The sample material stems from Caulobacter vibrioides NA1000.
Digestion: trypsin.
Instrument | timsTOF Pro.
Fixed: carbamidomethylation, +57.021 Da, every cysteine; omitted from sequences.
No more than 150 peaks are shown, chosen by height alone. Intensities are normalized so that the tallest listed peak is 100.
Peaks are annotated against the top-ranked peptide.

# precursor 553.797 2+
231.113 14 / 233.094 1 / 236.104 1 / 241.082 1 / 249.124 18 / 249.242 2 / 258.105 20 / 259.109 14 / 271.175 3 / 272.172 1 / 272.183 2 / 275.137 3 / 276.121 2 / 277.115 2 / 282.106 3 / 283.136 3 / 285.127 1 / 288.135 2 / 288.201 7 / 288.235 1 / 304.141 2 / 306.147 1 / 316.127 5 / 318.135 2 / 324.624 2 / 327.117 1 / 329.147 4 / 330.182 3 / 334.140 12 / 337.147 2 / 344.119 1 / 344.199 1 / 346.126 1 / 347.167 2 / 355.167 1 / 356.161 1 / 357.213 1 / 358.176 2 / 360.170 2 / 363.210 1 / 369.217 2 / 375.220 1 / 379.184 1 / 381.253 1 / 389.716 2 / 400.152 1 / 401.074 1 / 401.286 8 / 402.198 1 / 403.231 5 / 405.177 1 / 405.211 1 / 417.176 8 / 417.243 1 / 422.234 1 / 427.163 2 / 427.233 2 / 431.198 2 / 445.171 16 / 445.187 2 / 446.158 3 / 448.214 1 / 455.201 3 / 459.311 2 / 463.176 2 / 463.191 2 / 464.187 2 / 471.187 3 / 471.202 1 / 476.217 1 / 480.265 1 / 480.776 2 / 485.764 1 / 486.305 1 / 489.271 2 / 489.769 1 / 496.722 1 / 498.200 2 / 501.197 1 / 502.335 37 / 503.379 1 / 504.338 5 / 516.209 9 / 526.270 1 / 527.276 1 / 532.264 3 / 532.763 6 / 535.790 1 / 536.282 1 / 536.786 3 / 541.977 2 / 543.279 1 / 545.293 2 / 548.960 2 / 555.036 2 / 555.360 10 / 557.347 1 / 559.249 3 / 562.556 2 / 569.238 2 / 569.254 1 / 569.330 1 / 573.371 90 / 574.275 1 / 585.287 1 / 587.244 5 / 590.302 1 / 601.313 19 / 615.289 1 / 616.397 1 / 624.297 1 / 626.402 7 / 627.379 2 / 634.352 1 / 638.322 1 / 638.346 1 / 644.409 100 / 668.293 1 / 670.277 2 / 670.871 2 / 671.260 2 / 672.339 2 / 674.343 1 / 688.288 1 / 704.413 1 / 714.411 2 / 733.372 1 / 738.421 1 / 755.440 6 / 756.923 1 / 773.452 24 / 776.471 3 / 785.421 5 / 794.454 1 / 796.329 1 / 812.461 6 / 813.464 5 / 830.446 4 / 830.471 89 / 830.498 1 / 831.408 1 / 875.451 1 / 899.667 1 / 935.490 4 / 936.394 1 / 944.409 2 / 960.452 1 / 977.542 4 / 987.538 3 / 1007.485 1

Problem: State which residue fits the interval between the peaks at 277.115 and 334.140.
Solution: Gap of 57.025 observed, consistent with residue mass 57.021 for glycine (G).

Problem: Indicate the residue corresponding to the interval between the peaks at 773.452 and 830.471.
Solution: Spacing 57.019 -> glycine (G), residue mass 57.021.

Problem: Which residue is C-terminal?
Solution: R (arginine).

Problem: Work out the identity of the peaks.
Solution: 288.201 (y2) | 401.286 (y3) | 502.335 (y4) | 573.371 (y5) | 644.409 (y6) | 773.452 (y7) | 830.471 (y8) | 977.542 (y9) | 489.271 (y9++) | 277.115 (b2) | 334.140 (b3) | 463.176 (b4) | 271.175 (y2-NH3) | 626.402 (y6-H2O) | 627.379 (y6-NH3) | 755.440 (y7-H2O) | 812.461 (y8-H2O) | 480.265 (y9-H2O++) | 316.127 (b3-H2O) | 445.171 (b4-H2O) | 516.209 (b5-H2O) | 587.244 (b6-H2O) | 688.288 (b7-H2O) | 249.124 (a2) | 306.147 (a3) | 258.105 (internal GEA) | 329.147 (internal GEAA) | 357.213 (internal AATI) | 405.177 (internal FGEA) | 489.769 (y9++ isotope) | 813.464 (y8-H2O isotope)

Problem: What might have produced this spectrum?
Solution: EFGEAATILR (almost certain, 99%)

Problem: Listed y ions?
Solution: y2, y3, y4, y5, y6, y7, y8 and y9.

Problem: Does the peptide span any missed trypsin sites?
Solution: There are none.

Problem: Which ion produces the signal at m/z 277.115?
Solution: At m/z 277.115: b2, corresponding to the first 2 residues (EF), charge 1+.

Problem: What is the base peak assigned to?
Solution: The peak at m/z 644.409 comes from y6, that is, the last 6 residues (AATILR), charge 1+.